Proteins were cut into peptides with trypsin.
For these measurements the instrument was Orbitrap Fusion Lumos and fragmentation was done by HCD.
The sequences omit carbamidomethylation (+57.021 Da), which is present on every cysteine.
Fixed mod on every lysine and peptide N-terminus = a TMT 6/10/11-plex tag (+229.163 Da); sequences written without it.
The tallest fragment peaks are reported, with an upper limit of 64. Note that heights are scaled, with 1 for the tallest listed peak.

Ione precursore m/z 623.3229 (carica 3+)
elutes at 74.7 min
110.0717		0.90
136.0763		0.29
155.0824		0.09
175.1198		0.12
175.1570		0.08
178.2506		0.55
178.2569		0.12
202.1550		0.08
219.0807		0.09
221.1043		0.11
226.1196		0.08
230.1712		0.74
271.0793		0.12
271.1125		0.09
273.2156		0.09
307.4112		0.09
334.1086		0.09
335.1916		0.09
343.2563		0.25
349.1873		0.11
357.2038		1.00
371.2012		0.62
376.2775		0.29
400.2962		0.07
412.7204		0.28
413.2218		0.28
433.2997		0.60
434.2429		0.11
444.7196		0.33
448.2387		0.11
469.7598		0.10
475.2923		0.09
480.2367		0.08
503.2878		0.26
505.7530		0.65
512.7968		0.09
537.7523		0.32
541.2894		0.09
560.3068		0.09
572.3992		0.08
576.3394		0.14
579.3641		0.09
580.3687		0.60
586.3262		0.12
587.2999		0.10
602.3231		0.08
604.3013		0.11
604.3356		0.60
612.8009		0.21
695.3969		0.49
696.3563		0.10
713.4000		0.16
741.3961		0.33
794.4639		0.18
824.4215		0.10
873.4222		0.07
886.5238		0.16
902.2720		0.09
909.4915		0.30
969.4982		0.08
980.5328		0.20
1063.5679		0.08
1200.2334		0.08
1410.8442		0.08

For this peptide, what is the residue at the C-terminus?
Lysine, i.e. K.

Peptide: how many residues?
The peptide has 12 residues.

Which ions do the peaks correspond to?
  376.2775 y1
  433.2997 y2
  580.3687 y3
  695.3969 y4
  794.4639 y5
  909.4915 y6
  980.5328 y7
  343.2563 b1
  503.2878 b2
  604.3356 b3
  741.3961 b4
  371.2012 b4 2+
  444.7196 b5 2+
  480.2367 b6 2+
  537.7523 b7 2+
  1063.5679 y8-CH4SO
  586.3262 b3-H2O
  475.2923 a2
  576.3394 a3
  713.4000 a4
  219.0807 int(M[+15.9949]A)
  334.1086 int(M[+15.9949]AD)
  110.0717 imm(H)
  230.1712 intact tag

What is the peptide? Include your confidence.
ICTHM[+15.9949]ADVDFGK
Confidence: very strong, 99%

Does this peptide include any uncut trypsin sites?
The peptide contains none.

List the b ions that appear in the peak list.
b1, b2, b3, b4, b5, b6 and b7.

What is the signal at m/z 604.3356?
m/z 604.3356 is assigned as b3, that is, the first 3 residues (ICT), charge 1+.

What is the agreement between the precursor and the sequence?
That is an error of +5.1 ppm, since the calculated m/z is 623.3197.